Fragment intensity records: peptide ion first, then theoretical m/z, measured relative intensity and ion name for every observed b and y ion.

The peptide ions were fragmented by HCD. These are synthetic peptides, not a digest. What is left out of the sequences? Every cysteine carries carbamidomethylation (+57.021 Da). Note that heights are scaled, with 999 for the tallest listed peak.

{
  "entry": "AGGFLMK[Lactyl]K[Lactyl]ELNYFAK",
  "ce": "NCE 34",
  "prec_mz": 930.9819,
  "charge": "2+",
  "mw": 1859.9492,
  "ions": [[129.066, 113, "b(2)"], [147.113, 377, "y(1)"], [186.087, 353, "b(3)"], [218.150, 667, "y(2)"], [333.156, 591, "b(4)"], [365.218, 597, "y(3)"], [446.240, 354, "b(5)"], [528.282, 501, "y(4)"], [577.280, 151, "b(6)"], [642.325, 595, "y(5)"], [642.845, 125, "y(9) 2+"], [708.366, 40, "y(10) 2+"], [755.409, 497, "y(6)"], [777.396, 130, "b(7)"], [884.451, 697, "y(7)"], [1084.567, 999, "y(8)"], [1106.555, 47, "b(9)"], [1284.683, 701, "y(9)"], [1415.724, 631, "y(10)"], [1528.808, 147, "y(11)"]]
}

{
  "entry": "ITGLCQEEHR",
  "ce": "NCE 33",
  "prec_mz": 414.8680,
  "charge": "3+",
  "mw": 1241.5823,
  "ions": [[175.119, 611, "y(1)"], [215.139, 107, "b(2)"], [272.160, 106, "b(3)"], [312.178, 571, "y(2)"], [429.680, 399, "y(6) 2+"], [441.220, 290, "y(3)"], [486.222, 69, "y(7) 2+"], [514.733, 95, "y(8) 2+"], [565.256, 69, "y(9) 2+"], [570.263, 540, "y(4)"], [698.322, 634, "y(5)"], [858.352, 999, "y(6)"], [971.436, 93, "y(7)"], [1028.458, 58, "y(8)"]]
}

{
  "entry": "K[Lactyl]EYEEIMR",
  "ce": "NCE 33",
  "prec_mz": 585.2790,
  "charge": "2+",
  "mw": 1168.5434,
  "ions": [[175.119, 999, "y(1)"], [306.159, 55, "y(2)"], [330.166, 131, "b(2)"], [419.243, 42, "y(3)"], [548.286, 86, "y(4)"], [677.329, 107, "y(5)"], [840.392, 253, "y(6)"], [969.435, 45, "y(7)"]]
}

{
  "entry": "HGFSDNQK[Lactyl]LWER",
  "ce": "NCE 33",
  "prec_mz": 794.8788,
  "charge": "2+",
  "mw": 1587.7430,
  "ions": [[175.119, 364, "y(1)"], [195.088, 965, "b(2)"], [304.162, 110, "y(2)"], [342.156, 165, "b(3)"], [429.188, 41, "b(4)"], [490.241, 223, "y(3)"], [493.720, 34, "b(8) 2+"], [544.215, 145, "b(5)"], [550.262, 23, "b(9) 2+"], [603.325, 159, "y(4)"], [658.258, 34, "b(6)"], [697.839, 13, "y(10) 2+"], [726.349, 28, "y(11) 2+"], [803.441, 151, "y(5)"], [931.500, 89, "y(6)"], [986.433, 74, "b(8)"], [1045.542, 457, "y(7)"], [1099.517, 95, "b(9)"], [1160.569, 171, "y(8)"], [1247.601, 543, "y(9)"], [1285.596, 59, "b(10)"], [1394.670, 595, "y(10)"], [1414.639, 36, "b(11)"], [1451.691, 999, "y(11)"]]
}

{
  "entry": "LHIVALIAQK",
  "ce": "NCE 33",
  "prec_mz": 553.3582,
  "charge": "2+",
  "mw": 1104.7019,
  "ions": [[147.113, 232, "y(1)"], [251.150, 999, "b(2)"], [275.171, 115, "y(2)"], [346.208, 214, "y(3)"], [364.234, 321, "b(3)"], [459.293, 97, "y(4)"], [463.303, 63, "b(4)"], [496.816, 281, "y(9) 2+"], [534.340, 128, "b(5)"], [572.377, 86, "y(5)"], [643.414, 143, "y(6)"], [647.424, 174, "b(6)"], [742.482, 378, "y(7)"], [760.508, 40, "b(7)"], [855.566, 452, "y(8)"]]
}

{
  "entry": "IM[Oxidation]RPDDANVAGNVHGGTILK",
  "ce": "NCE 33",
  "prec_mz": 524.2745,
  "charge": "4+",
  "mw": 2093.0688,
  "ions": [[147.113, 546, "y(1)"], [187.144, 39, "y(3) 2+"], [260.197, 231, "y(2)"], [363.219, 364, "y(7) 2+"], [372.671, 454, "b(6) 2+"], [408.189, 113, "b(7) 2+"], [412.753, 136, "y(8) 2+"], [417.228, 92, "b(3)"], [465.211, 318, "b(8) 2+"], [469.775, 101, "y(9) 2+"], [489.263, 60, "y(15) 3+"], [498.285, 320, "y(10) 2+"], [502.909, 120, "b(14) 3+"], [514.745, 50, "b(9) 2+"], [531.350, 40, "y(5)"], [533.804, 999, "y(11) 2+"], [583.338, 158, "y(12) 2+"], [588.372, 554, "y(6)"], [629.308, 64, "b(5)"], [640.359, 62, "y(13) 2+"], [725.430, 543, "y(7)"], [744.334, 436, "b(6)"], [815.372, 396, "b(7)"], [824.499, 63, "y(8)"], [861.405, 72, "b(17) 2+"], [929.415, 644, "b(8)"], [938.542, 48, "y(9)"], [995.563, 244, "y(10)"], [1066.600, 173, "y(11)"]]
}

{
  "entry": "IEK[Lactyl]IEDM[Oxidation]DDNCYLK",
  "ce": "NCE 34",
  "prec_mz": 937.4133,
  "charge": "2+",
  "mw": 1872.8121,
  "ions": [[147.113, 218, "y(1)"], [243.134, 159, "b(2)"], [260.197, 97, "y(2)"], [423.260, 203, "y(3)"], [443.250, 999, "b(3)"], [556.334, 37, "b(4)"]]
}

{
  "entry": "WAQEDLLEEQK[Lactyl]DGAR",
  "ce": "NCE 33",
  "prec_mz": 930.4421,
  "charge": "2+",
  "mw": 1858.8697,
  "ions": [[175.119, 462, "y(1)"], [246.156, 102, "y(2)"], [258.124, 249, "b(2)"], [303.178, 999, "y(3)"], [386.182, 285, "b(3)"], [418.204, 186, "y(4)"], [515.225, 103, "b(4)"], [618.321, 299, "y(5)"], [630.252, 91, "b(5)"], [746.379, 338, "y(6)"], [779.357, 148, "b(12) 2+"], [875.422, 672, "y(7)"], [1004.464, 973, "y(8)"], [1117.548, 880, "y(9)"], [1230.632, 361, "y(10)"], [1345.659, 324, "y(11)"], [1474.702, 141, "y(12)"]]
}

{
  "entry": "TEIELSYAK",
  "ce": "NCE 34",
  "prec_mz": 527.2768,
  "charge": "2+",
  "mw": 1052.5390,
  "ions": [[147.113, 529, "y(1)"], [218.150, 286, "y(2)"], [231.098, 999, "b(2)"], [344.182, 41, "b(3)"], [381.213, 295, "y(3)"], [468.245, 394, "y(4)"], [473.224, 193, "b(4)"], [581.329, 492, "y(5)"], [710.372, 566, "y(6)"], [823.456, 837, "y(7)"]]
}

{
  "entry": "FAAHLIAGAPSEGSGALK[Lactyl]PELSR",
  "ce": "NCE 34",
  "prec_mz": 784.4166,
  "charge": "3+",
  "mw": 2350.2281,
  "ions": [[175.119, 205, "y(1)"], [262.151, 57, "y(2)"], [301.169, 66, "y(5) 2+"], [375.235, 407, "y(3)"], [401.227, 84, "y(6) 2+"], [427.209, 68, "b(4)"], [504.278, 51, "y(4)"], [540.293, 141, "b(5)"], [601.330, 999, "y(5)"], [611.814, 18, "b(13) 2+"], [653.377, 112, "b(6)"], [724.414, 104, "b(7)"], [781.436, 110, "b(8)"], [801.446, 355, "y(6)"], [852.473, 399, "b(9)"], [914.531, 285, "y(7)"], [985.568, 124, "y(8)"], [1042.589, 167, "y(9)"], [1129.621, 74, "y(10)"], [1186.643, 173, "y(11)"], [1315.685, 39, "y(12)"], [1366.675, 23, "b(15)"], [1402.717, 26, "y(13)"], [1437.712, 45, "b(16)"], [1550.796, 31, "b(17)"]]
}